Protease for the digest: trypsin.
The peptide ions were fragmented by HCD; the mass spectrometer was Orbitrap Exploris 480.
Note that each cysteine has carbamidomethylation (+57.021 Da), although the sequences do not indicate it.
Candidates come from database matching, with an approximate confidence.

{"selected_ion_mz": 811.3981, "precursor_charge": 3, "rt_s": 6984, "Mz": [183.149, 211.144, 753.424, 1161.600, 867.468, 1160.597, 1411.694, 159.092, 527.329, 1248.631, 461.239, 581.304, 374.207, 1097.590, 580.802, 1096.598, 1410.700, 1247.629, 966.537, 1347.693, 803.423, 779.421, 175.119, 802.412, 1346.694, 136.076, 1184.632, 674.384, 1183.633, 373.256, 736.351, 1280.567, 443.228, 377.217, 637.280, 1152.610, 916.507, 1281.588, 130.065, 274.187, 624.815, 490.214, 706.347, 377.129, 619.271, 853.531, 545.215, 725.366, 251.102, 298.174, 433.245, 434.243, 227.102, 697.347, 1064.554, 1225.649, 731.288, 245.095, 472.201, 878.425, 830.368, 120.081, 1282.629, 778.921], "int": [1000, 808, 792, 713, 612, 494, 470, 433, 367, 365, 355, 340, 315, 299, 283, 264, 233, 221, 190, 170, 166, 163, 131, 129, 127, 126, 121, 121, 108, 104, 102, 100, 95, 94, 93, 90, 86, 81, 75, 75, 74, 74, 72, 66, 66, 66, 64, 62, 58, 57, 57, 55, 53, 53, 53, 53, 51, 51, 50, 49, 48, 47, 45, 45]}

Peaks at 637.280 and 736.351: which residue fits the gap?
The two peaks differ by 99.071; this matches valine (V), residue mass 99.068.

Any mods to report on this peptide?
No modifications to list.

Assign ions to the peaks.
753.424 is y_7 | 867.468 is y_8 | 159.092 is immonium W | 527.329 is y_5 | 966.537 is y_9 | 175.119 is y_1 | 373.256 is y_3 | 736.351 is b_7 | 1280.567 is b_13 | 377.217 is y_7^2 | 637.280 is b_6 | 1152.610 is y_10 | 274.187 is y_2 | 490.214 is b_5 | 377.129 is b_4 | 619.271 is b_6-H2O | 472.201 is b_5-H2O | 120.081 is immonium F

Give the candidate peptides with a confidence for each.
SSSDLFVSAEGAEWVNPEPGVVR, 0.99

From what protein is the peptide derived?
Pectin degradation protein (pRL110387, Q1M5Z9, Rhizobium johnstonii), residues 2 to 24 (not unique: other genes encoding it, 6).

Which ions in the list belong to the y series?
y1, y2, y3, y5, y7, y8, y9 and y10.

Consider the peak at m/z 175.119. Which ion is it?
m/z 175.119 is y_1: the last residue (R), charge 1+.

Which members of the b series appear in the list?
b4, b5, b6, b7 and b13.